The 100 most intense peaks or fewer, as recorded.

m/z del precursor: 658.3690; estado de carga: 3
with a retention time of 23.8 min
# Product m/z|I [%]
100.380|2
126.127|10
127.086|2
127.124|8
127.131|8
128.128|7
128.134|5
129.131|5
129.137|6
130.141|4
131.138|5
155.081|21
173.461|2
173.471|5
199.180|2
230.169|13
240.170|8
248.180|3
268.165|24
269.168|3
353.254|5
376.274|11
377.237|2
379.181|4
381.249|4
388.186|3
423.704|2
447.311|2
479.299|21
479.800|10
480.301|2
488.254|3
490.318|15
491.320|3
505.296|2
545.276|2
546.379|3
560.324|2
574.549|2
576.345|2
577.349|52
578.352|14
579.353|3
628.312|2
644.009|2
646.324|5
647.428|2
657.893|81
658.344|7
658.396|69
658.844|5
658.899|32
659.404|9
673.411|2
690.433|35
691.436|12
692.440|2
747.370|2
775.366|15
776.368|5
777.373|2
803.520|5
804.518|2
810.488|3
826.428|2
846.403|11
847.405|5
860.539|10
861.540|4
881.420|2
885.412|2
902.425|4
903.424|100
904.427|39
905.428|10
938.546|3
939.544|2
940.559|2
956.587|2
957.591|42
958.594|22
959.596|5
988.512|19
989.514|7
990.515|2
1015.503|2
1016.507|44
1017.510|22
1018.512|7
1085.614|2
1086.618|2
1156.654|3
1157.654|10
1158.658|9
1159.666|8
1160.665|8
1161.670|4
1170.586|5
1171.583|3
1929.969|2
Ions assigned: {"376.27": "y1", "490.32": "y2", "577.35": "y3", "690.43": "y4", "803.52": "y5", "860.54": "y6", "957.59": "y7", "479.30": "y7++", "488.25": "b2", "545.28": "b3", "646.32": "b4", "775.37": "b5", "846.40": "b6", "903.42": "b7", "1016.51": "b8", "1170.59": "b10", "560.32": "y3-NH3", "673.41": "y4-NH3", "940.56": "y7-NH3", "628.31": "b4-H2O", "885.41": "b7-H2O", "747.37": "a5", "988.51": "a8", "127.09": "internal-PG-CO", "155.08": "internal-PG", "268.17": "internal-GIP", "381.25": "internal-IPGI", "230.17": "whole tag", "126.13": "tag reporter", "127.12": "tag reporter", "127.13": "tag reporter", "128.13": "tag reporter", "128.13": "tag reporter", "129.13": "tag reporter", "129.14": "tag reporter", "130.14": "tag reporter", "131.14": "tag reporter", "269.17": "internal-GIP isotope", "479.80": "y7++ isotope", "480.30": "y7++ 2nd isotope", "491.32": "y2 isotope", "578.35": "y3 isotope", "579.35": "y3 2nd isotope", "691.44": "y4 isotope", "692.44": "y4 2nd isotope", "776.37": "b5 isotope", "777.37": "b5 2nd isotope", "804.52": "y5 isotope", "847.41": "b6 isotope", "861.54": "y6 isotope", "904.43": "b7 isotope", "905.43": "b7 2nd isotope", "958.59": "y7 isotope", "959.60": "y7 2nd isotope", "989.51": "a8 isotope", "990.52": "a8 2nd isotope", "1017.51": "b8 isotope", "1018.51": "b8 2nd isotope", "1171.58": "b10 isotope"}
What it could be:
- [TMT6plex]-EEGTEAGIPGIISNK[TMT6plex] (0.99)
PTMs: a TMT 6/10/11-plex tag on the N-terminus and a TMT 6/10/11-plex tag on K15
Formula: C80[13C]8H147N19[15N]2O29
Monoisotopic mass: 1972.0883 Da
Precursor error: -1.6 ppm
Explained intensity: 69%
Likely interfering peptide: [TMT6plex]-FGAYTGLK[TMT6plex] [z=2] - b3 505.30, y3 546.38, y4 647.43, y5 810.49, b6 826.43, y7 938.55

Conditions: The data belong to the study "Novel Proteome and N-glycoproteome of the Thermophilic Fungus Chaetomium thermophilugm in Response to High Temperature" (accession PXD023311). The sample is from Thermochaetoides thermophila. Experimental condition: strain: CGMCC 3.17990; material: mycelium; medium: CCM medium; time: 3 days growth; temperature: 30, 50 and 55 °C mixed in one TMT set; fraction: 10. The proteins were cleaved with trypsin. Acquisition details: instrument Q Exactive Plus, fragmentation HCD.